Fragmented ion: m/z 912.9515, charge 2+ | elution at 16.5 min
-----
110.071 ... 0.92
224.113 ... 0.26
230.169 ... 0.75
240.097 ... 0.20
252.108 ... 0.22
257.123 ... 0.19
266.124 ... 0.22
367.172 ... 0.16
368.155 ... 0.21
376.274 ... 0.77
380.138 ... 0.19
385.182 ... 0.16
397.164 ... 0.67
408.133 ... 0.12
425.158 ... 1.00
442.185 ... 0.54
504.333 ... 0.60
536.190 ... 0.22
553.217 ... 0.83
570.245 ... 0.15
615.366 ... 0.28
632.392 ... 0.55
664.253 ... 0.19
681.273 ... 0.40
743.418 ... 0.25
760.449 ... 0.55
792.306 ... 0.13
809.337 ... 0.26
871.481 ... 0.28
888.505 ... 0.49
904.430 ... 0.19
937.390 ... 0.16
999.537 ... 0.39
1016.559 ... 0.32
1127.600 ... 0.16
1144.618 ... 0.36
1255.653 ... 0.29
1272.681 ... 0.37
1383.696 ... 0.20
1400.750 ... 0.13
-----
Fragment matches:
* 110.071 = immonium H
* 224.113 = int NH-CO
* 230.169 = whole tag
* 252.108 = int NH
* 257.123 = int QQ
* 266.124 = int HQ
* 376.274 = y1
* 385.182 = int QQQ
* 397.164 = a3
* 408.133 = b3-NH3
* 425.158 = b3
* 504.333 = y2
* 536.190 = b4-NH3
* 553.217 = b4
* 615.366 = y3-NH3
* 632.392 = y3
* 664.253 = b5-NH3
* 681.273 = b5
* 743.418 = y4-NH3
* 760.449 = y4
* 792.306 = b6-NH3
* 809.337 = b6
* 871.481 = y5-NH3
* 888.505 = y5
* 904.430 = precursor-NH3(2+)
* 937.390 = b7
* 999.537 = y6-NH3
* 1016.559 = y6
* 1127.600 = y7-NH3
* 1144.618 = y7
* 1255.653 = y8-NH3
* 1272.681 = y8
* 1400.750 = y9
Call: [Acetyl]-MNHQQQQQQQQK[TMT6plex]
Match probability: 0.99
Modified residues: acetylation on the N-terminus and a TMT 6/10/11-plex tag on K12 | Elemental formula: C71[13C]4H122N25[15N]O25S | Calculated monoisotopic mass: 1823.8900 Da | Species: Mus musculus | Measured neutral mass: 1823.888 Da | Order not fixed by the main ion series: M1-H3

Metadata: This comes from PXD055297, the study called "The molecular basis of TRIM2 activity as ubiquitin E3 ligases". The study covers Homo sapiens and Mus musculus. The sample: method: TMT isobaric labelling, high pH reversed-phase fractionation, nanoLC-MS/MS DDA; fraction: fraction 3. Proteolysis was carried out with trypsin. Which fragmentation method? HCD.